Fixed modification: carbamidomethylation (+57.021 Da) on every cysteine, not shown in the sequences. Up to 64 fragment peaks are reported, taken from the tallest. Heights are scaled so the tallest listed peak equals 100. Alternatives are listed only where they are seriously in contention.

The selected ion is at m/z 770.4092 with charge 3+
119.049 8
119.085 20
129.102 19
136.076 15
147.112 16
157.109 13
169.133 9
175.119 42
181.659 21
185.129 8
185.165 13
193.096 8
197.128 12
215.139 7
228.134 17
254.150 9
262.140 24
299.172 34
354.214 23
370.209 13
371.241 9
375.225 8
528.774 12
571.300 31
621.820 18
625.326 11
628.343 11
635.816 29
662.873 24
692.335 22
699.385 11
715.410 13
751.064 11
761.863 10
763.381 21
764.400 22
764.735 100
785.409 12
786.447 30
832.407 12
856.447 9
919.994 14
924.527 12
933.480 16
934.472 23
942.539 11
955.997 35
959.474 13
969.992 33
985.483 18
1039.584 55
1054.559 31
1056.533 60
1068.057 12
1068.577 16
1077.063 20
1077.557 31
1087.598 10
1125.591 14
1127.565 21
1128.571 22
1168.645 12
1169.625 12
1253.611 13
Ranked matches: {"RGWAQSVAEREPGVASVSAPVR": "99%"}
Mods: none
Theoretical neutral mass: 2308.2036 Da
Mass error: +0.9 ppm
Matched intensity: 53%
Measured neutral mass: 2308.206 Da
Peak assignments: 175.119 y1+ | 371.241 y3+ | 715.410 y7+ | 786.447 y8+ | 942.539 y10+ | 1039.584 y11+ | 1168.645 y12+ | 662.873 y13++ | 919.994 y18++ | 1077.063 y21++ | 785.409 b7+ | 856.447 b8+ | 985.483 b9+ | 571.300 b10++ | 635.816 b11++ | 934.472 b18++ | 969.992 b19++ | 1068.057 b21++ | 157.109 y1-H2O+ | 354.214 y3-NH3+ | 924.527 y10-H2O+ | 1253.611 b11-NH3+ | 832.407 b16-H2O++ | 764.400 precursor-H2O+++ | 764.735 precursor-NH3+++ | 169.133 int(PV-CO) | 197.128 int(PV) | 228.134 int(GVA) | 254.150 int(PGV) | 1077.557 y21++ iso1

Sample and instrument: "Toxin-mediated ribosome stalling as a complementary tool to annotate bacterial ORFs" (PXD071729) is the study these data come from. The sample under study is from Mycobacterium tuberculosis H37Rv. Proteolytic enzyme: trypsin. The mass spectrometer used for acquisition was Orbitrap Eclipse.